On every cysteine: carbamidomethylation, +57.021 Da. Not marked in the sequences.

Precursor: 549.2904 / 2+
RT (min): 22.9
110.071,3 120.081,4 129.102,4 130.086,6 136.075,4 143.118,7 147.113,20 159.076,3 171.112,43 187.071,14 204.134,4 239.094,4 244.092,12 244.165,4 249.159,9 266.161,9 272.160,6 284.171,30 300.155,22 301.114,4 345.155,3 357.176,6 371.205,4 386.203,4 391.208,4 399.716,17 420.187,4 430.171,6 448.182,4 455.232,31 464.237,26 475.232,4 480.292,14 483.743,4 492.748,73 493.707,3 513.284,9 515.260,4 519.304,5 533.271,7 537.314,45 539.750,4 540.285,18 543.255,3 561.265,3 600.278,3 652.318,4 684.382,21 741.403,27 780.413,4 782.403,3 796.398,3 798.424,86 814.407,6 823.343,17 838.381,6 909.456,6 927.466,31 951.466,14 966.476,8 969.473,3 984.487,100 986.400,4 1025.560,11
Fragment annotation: [(147.113, "y1"), (284.171, "y2"), (480.292, "y4"), (537.314, "y5"), (684.382, "y6"), (741.403, "y7"), (371.205, "y7++"), (798.424, "y8"), (399.716, "y8++"), (927.466, "y9"), (464.237, "y9++"), (984.487, "y10"), (492.748, "y10++"), (171.112, "b2"), (300.155, "b3"), (357.176, "b4"), (561.265, "b6"), (814.407, "b9"), (951.466, "b10"), (129.102, "y1-H2O"), (130.086, "y1-NH3"), (266.161, "y2-H2O"), (909.456, "y9-H2O"), (455.232, "y9-H2O++"), (966.476, "y10-H2O"), (483.743, "y10-H2O++"), (543.255, "b6-H2O"), (600.278, "b7-H2O"), (796.398, "b9-H2O"), (143.118, "a2"), (272.160, "a3"), (533.271, "a6"), (540.285, "precursor-H2O++"), (159.076, "internal GE-CO"), (187.071, "internal GE"), (244.092, "internal GEG"), (301.114, "internal GEGG"), (391.208, "internal GPVH"), (110.071, "H immonium"), (120.081, "F immonium")]
Proposed sequence: IGEGGFGPVHK
Probability correct: 99%
Not ruled out: -
Modified residues: none
Chemical formula: C50H76N14O14
Theoretical neutral mass: 1096.5665 Da
Intensity explained: 85%
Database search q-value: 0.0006

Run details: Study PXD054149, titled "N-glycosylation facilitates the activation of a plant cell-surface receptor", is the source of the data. This sample is of Arabidopsis thaliana origin. The sample: material: seedlings, MIK2-HA gel band; genotype: 35S::MIK2-HA overexpression; time: 2 weeks; medium: 1/2 MS plates; extract: anti-HA immunoprecipitation, in-gel trypsin digest. Proteins were subjected to digestion with trypsin. The mass spectrometer used was Orbitrap Fusion Lumos, with HCD as the fragmentation method.